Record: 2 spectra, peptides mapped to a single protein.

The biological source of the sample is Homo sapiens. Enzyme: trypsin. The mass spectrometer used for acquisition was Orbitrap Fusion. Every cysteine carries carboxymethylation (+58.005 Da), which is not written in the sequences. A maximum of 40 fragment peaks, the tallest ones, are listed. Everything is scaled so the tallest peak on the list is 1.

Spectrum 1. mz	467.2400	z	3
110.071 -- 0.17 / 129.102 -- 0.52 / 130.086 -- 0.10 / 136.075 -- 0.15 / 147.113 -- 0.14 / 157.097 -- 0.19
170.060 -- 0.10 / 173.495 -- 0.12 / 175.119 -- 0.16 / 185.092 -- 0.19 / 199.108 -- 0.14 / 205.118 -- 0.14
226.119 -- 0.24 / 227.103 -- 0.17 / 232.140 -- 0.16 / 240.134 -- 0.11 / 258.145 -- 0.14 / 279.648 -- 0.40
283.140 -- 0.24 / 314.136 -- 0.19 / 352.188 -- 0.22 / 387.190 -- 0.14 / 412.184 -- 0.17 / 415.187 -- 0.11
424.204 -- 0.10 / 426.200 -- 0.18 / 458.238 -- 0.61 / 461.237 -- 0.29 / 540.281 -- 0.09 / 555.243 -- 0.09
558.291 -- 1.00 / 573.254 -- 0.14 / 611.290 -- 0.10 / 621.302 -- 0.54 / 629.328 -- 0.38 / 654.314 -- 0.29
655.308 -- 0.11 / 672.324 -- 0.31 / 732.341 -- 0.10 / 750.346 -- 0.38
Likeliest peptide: EKADEVVAPGQEK (0.99)
Assigned peaks: y1-H2O 129.102; y1-NH3 130.086; y1 147.113; int(APG) 226.119; b2-H2O 240.134; b2 258.145; y5²⁺ 279.648; int(PGQ) 283.140; y3-NH3 387.190; int(PGQE) 412.184; int(ADEV) 415.187; b4-H2O 426.200; y4 461.237; y5-H2O 540.281; b5-H2O 555.243; y5 558.291; b5 573.254; y6 629.328; b6-H2O 654.314; b6 672.324

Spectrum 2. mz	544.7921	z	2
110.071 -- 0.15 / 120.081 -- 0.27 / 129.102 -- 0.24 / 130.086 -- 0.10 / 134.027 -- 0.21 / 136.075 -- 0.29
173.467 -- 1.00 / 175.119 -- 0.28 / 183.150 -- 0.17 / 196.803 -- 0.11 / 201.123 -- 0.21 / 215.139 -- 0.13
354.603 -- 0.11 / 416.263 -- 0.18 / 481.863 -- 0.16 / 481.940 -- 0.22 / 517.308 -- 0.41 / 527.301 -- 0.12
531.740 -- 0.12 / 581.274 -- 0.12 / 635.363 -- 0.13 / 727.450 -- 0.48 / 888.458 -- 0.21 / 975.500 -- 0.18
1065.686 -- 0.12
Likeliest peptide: LSCPITALGR (0.99)
Assigned peaks: y1 175.119; b2 201.123; y4 416.263; y5 517.308; y7 727.450; y8 888.458; y9 975.500

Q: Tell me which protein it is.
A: Probable ATP-dependent RNA helicase DHX37 (DHX37, Q8IY37).

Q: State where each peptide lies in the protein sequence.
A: EKADEVVAPGQEK (130-142), LSCPITALGR (764-773).

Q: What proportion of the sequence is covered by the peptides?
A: 2% (23 of 1157 residues).